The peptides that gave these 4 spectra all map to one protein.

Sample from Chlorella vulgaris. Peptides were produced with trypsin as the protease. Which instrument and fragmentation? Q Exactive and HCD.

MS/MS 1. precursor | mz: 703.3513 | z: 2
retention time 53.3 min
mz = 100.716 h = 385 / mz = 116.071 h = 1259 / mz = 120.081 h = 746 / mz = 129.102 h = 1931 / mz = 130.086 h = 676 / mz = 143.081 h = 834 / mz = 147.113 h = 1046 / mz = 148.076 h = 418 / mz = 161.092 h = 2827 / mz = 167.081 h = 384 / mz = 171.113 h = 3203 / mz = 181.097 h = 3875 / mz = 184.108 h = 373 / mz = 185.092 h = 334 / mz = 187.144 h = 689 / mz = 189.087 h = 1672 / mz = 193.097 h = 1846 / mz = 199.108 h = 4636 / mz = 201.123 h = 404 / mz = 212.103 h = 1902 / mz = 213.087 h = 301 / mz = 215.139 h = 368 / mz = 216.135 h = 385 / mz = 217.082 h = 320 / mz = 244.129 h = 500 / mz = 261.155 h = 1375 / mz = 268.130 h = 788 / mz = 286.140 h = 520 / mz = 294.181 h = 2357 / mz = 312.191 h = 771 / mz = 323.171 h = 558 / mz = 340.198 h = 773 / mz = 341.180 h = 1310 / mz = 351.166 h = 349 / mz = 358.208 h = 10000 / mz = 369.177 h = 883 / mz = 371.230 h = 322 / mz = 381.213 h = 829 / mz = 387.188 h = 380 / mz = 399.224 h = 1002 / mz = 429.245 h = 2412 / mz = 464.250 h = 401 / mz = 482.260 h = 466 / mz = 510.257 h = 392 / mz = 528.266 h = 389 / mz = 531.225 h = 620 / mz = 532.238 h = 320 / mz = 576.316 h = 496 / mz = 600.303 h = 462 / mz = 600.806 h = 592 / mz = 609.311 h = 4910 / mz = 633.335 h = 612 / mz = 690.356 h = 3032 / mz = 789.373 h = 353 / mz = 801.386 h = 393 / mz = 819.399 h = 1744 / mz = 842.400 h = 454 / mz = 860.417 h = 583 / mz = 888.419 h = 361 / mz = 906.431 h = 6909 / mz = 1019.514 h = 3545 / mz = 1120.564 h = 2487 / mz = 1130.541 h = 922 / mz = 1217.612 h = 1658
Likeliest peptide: TSPTLSEGGFAPNK
Conf.: 99%
Interpreted peaks:
mz,ion
120.081,F immonium
129.102,y1-18
130.086,y1-17
147.113,y1
161.092,a2
167.081,internal-SP-18
171.113,internal-PT-28
181.097,internal-PT-18
184.108,internal-PN-28
185.092,internal-SP
187.144,internal-TL-28
189.087,b2
199.108,internal-PT
201.123,internal-LS
212.103,internal-PN
215.139,internal-TL
217.082,internal-SE
244.129,y2-17
261.155,y2
268.130,b3-18
286.140,b3
294.181,internal-PTL-18
312.191,internal-PTL
340.198,y3-18
341.180,y3-17
358.208,y3
369.177,b4-18
387.188,b4
399.224,internal-SPTL
429.245,y4
482.260,b5-18
510.257,y10^2
528.266,internal-PTLSE
576.316,y5
600.303,y12-18^2
600.806,y12-18^2 13C
609.311,y12^2
633.335,y6
690.356,y7
801.386,y8-18
819.399,y8
888.419,y9-18
906.431,y9
1019.514,y10
1120.564,y11
1217.612,y12

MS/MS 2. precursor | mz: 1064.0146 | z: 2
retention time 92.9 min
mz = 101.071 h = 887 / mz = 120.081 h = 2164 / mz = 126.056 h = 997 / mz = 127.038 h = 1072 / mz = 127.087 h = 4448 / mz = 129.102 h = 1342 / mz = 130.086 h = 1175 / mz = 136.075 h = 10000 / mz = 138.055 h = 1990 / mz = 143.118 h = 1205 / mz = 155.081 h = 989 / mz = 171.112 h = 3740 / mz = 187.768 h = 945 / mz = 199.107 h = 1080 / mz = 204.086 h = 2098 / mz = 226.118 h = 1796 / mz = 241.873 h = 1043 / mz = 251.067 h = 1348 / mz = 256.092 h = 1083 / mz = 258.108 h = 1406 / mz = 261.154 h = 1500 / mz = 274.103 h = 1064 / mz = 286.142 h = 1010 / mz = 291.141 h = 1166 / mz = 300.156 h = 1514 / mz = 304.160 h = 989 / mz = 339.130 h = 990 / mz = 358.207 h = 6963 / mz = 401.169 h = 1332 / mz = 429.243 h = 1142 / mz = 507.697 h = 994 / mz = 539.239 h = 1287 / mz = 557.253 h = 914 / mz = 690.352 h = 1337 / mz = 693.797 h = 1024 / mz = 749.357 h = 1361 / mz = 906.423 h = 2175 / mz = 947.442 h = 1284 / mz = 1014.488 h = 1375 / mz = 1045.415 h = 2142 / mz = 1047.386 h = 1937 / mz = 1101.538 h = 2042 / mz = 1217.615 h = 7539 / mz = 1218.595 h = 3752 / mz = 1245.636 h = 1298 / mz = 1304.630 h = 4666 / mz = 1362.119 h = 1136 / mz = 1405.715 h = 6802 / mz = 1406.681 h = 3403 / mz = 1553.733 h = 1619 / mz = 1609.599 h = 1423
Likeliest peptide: LGESTSFTSPTLSEGGFAPNK
Conf.: 99%
Interpreted peaks:
mz,ion
120.081,F immonium
129.102,y1-18
130.086,y1-17
143.118,a2
171.112,b2
256.092,internal-GES-18
261.154,y2
274.103,internal-GES
300.156,b3
358.207,y3
429.243,y4
557.253,b6-18
690.352,y7
906.423,y9
1217.615,y12
1304.630,y13
1405.715,y14

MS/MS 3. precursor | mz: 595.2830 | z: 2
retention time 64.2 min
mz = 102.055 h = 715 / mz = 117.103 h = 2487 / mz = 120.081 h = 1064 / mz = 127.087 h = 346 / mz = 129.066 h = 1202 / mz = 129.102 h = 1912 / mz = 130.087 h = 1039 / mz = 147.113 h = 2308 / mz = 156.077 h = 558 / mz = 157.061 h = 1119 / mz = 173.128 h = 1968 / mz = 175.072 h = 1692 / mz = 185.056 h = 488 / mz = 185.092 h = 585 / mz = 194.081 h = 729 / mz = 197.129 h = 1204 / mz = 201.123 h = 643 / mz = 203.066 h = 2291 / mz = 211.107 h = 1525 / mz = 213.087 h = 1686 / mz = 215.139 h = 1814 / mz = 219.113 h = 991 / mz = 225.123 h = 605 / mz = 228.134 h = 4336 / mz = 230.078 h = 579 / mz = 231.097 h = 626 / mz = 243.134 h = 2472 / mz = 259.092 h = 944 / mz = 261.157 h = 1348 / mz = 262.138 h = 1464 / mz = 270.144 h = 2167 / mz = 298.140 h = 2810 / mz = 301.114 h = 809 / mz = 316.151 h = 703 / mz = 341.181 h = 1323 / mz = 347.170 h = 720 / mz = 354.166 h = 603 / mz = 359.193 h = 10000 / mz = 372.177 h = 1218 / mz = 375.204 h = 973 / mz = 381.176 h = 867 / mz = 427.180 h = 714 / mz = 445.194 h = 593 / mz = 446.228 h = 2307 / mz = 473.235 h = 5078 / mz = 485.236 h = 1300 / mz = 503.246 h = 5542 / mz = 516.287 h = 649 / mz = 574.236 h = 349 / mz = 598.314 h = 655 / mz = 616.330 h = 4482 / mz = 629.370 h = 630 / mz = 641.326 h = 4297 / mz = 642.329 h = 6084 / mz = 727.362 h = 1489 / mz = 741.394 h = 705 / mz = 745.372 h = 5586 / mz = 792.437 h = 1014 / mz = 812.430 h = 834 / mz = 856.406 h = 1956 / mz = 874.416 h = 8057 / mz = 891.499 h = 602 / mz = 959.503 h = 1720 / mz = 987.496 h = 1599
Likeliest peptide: N(deam)SIEELGSPDK
Conf.: 98%
Interpreted peaks:
mz,ion
102.055,E immonium
129.102,y1-18
130.087,y1-17
147.113,y1
173.128,internal-SI-28
175.072,a2
185.056,b2-18
185.092,internal-SP
201.123,internal-SI
203.066,b2
213.087,internal-PD
215.139,internal-IE-28
225.123,internal-IE-18
231.097,internal-EE-28
243.134,internal-IE
259.092,internal-EE
262.138,y2
298.140,b3-18
316.151,b3
341.181,y3-18
354.166,internal-IEE-18
359.193,y3
372.177,internal-IEE
427.180,b4-18
445.194,b4
446.228,y4
485.236,y5-18
503.246,y5
574.236,b5
598.314,y6-18
616.330,y6
727.362,y7-18
745.372,y7
856.406,y8-18
874.416,y8
987.496,y9

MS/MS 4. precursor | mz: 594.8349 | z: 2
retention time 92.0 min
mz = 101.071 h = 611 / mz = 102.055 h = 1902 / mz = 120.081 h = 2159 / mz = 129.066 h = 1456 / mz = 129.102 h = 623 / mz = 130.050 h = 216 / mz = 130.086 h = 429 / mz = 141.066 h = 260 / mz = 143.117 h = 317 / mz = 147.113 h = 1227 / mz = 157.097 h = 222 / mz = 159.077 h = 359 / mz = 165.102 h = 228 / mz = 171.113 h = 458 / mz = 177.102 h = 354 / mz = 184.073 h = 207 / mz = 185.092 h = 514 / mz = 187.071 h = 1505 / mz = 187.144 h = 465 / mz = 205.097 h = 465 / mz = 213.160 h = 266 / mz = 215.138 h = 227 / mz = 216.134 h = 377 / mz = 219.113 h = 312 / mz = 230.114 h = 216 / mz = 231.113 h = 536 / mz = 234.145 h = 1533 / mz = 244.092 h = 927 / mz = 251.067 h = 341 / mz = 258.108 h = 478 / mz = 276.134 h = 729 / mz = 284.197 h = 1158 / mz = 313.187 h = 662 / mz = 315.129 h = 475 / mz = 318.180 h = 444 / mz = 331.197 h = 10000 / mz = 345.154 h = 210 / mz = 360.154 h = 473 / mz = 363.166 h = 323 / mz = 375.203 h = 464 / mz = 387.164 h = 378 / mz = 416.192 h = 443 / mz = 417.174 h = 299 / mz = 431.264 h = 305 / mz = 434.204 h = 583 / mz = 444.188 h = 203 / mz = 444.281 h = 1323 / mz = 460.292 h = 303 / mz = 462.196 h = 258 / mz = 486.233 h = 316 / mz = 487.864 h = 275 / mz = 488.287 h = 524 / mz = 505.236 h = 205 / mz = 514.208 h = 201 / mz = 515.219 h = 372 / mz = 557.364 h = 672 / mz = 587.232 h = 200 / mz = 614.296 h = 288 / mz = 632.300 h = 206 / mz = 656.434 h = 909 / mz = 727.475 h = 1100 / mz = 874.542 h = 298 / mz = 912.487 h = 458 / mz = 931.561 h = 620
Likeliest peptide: AGEGFAVLIPSK
Conf.: 99%
Interpreted peaks:
mz,ion
101.071,a2
102.055,E immonium
120.081,F immonium
129.066,b2
129.102,y1-18
130.086,y1-17
143.117,internal-AV-28
147.113,y1
157.097,internal-PS-28
159.077,internal-GE-28
171.113,internal-AV
177.102,internal-GF-28
185.092,internal-PS
187.071,internal-GE
205.097,internal-GF
213.160,internal-VL
216.134,y2-18
219.113,internal-FA
230.114,a3
234.145,y2
244.092,internal-GEG
258.108,b3
276.134,internal-GFA
284.197,internal-AVL
313.187,y3-18
315.129,b4
318.180,internal-FAV
331.197,y3
375.203,internal-GFAV
431.264,internal-FAVL
434.204,a5
444.188,b5-18
444.281,y4
462.196,b5
515.219,b6-18
557.364,y5
614.296,b7-18
632.300,b7
656.434,y6
727.475,y7
874.542,y8
931.561,y9

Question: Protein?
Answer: PsbP C-terminal domain-containing protein (D9Q98_003781, A0A9D4YXG9).

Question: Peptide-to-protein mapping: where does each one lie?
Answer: AGEGFAVLIPSK (83-94), NSIEELGSPDK (130-140), LGESTSFTSPTLSEGGFAPNK (149-169), TSPTLSEGGFAPNK (156-169).

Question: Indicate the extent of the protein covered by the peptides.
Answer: 44 of the 249 residues, or 18%.